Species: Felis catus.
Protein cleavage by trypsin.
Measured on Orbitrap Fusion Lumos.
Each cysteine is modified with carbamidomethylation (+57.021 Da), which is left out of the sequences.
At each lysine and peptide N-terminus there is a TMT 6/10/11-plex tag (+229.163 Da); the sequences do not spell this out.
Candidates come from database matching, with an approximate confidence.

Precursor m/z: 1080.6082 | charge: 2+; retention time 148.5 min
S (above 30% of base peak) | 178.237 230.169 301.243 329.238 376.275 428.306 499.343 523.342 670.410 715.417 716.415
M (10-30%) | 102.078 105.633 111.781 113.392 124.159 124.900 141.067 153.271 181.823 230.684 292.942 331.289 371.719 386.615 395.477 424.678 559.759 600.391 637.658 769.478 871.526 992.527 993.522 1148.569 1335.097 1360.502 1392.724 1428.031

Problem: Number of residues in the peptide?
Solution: It has 15 residues.

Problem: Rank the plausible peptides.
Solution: VVATDYNQVATVFFK (near certain, 99%)

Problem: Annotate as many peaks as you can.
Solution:
cleaved tag	230.169
b2	428.306
b1	329.238
y3	670.410
y1	376.275
y2	523.342
a1	301.243
b3	499.343
b5	715.417
b7 isotope	993.522
b7	992.527
b4	600.391
y4	769.478

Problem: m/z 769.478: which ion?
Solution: The peak at m/z 769.478 is assigned to y4, which represents the last 4 residues (VFFK), charge 1+.

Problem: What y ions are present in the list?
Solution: y1, y2, y3 and y4.

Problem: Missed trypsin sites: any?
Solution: Zero missed sites.

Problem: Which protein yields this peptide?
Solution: Lipocalin/cytosolic fatty-acid binding domain-containing protein (A0ABI7YJ76), residues 238 to 252 (other genes whose proteins hold it: 3).